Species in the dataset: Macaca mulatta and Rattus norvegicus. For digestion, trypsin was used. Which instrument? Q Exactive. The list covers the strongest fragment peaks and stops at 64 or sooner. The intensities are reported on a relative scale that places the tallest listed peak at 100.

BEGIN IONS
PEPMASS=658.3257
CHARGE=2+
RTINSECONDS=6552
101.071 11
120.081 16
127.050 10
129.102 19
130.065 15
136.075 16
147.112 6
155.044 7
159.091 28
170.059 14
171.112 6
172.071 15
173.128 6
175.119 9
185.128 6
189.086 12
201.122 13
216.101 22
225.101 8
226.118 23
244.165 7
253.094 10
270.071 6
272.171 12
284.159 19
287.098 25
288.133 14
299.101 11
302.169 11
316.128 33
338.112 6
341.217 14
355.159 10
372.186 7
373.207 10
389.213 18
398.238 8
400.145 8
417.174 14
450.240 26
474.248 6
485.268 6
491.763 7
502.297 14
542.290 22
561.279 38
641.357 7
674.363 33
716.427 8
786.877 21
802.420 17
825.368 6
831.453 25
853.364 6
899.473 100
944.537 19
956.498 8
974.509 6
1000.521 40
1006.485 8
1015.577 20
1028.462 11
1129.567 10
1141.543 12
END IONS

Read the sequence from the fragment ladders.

The precursor appears at m/z 658.3257 with charge 2+; its neutral mass is 1314.637 Da.

The y-ion series, read from the C-terminus, with a start of 19.018 (water plus a proton):
y1 175.119: +156.101 = R
y2 272.171: +97.052 = P
y4 474.248: +202.077 = a gap that may be A + M, or D + S, or T + T (this step gives no order)
y5 561.279: +87.031 = S
y6 674.363: +113.084 = L/I
y7 802.420: +128.057 = Q
y8 899.473: +97.053 = P
y9 1000.521: +101.048 = T
y10 1129.567: +129.046 = E
Last y ion to MH+: 186.08 = W

b-ion series, N-terminus onward, starting at 1.007 (a proton):
b2 316.128: +315.121 = a gap that may be E + W (this step gives no order)
b3 417.174: +101.046 = T

Sequence with mass gaps: WETPQLS{202.077}PR. L = Leu or Ile.

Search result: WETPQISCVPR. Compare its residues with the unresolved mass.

CV weighs 202.078, for the gap of 202.077.
Total: 1314.639 Da calculated, 1314.637 Da from the precursor.

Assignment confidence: secure
Peak labels:
imm Q	101.071
imm W	159.091
internal IS-28	173.128
y1	175.119
internal IS	201.122
internal PQ	226.118
y2	272.171
a2	288.133
b2	316.128
b3	417.174
y8^2	450.240
y4	474.248
y9-18^2	491.763
y5	561.279
y6	674.363
y7	802.420
b7-17	825.368
y8	899.473
y9	1000.521
y10	1129.567